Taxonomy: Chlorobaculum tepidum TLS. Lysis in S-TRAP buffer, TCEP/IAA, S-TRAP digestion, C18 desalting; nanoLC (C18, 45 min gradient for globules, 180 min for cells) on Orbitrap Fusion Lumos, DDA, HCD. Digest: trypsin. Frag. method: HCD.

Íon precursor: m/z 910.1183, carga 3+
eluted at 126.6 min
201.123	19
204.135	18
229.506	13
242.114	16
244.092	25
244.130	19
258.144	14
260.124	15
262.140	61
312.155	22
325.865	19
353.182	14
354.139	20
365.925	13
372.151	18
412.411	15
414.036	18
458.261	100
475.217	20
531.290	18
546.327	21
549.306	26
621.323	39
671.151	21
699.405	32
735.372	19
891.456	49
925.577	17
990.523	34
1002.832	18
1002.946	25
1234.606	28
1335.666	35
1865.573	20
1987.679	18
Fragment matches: 262.140 [y2 +DK]; 458.261 [y4 +PV]; 621.323 [y5 +Y]; 735.372 [y6 +N]; 891.456 [y8 +GV]; 990.523 [y9 +V]; 475.217 [b4]; 244.130 [y2-H2O]; 242.114 [int TGT-H2O]; 258.144 [int VTG]; 260.124 [int TGT]; 312.155 [int PVD]
Peptide: VDLM[+15.9949]KEEGVSFVTGTEVGVNYPVDK 90%
Molecular formula: C120H190N28O42S | Theoretical neutral mass: 2727.3313 Da | Error: +0.6 ppm | Intensity explained: 46% | Bond coverage: 7 of 24 | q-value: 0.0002 | Protein's organism: Chlorobaculum tepidum | Measured neutral mass: 2727.333 Da